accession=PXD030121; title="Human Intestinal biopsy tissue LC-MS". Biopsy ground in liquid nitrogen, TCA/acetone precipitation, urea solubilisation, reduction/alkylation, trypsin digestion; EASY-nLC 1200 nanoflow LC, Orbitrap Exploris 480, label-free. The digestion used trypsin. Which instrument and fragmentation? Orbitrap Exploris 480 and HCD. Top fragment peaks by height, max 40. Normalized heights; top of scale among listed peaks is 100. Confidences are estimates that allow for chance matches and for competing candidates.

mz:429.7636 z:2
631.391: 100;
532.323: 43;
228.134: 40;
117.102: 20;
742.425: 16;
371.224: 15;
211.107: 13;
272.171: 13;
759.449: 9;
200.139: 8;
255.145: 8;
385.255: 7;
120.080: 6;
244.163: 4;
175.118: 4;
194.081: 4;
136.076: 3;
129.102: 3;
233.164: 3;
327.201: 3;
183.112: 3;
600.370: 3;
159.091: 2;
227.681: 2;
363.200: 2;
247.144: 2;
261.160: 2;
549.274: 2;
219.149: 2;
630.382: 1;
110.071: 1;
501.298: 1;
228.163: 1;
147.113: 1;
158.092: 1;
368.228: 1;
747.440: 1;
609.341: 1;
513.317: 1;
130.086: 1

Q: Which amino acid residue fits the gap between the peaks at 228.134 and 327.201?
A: That is a gap of 99.067, so it matches valine (V) (residue mass 99.068).

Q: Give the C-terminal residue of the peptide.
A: Arginine, i.e. R.

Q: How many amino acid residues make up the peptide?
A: A total of 7 residues.

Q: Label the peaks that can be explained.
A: 120.08 Imm-F, 158.09 y1-NH3, 175.12 y1, 200.14 a2, 211.11 b2-NH3, 219.15 VF-CO internal, 228.13 b2, 233.16 FL-CO internal, 247.14 VF internal, 255.15 y2-NH3, 261.16 FL internal, 272.17 y2, 327.20 b3, 368.23 y3-NH3, 385.26 y3, 532.32 y4, 631.39 y5, 742.43 y6-NH3, 759.45 y6

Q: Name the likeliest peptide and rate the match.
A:
#1 VQVFLPR [high]

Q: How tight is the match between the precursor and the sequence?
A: Calc. m/z 429.7634, error +0.4 ppm.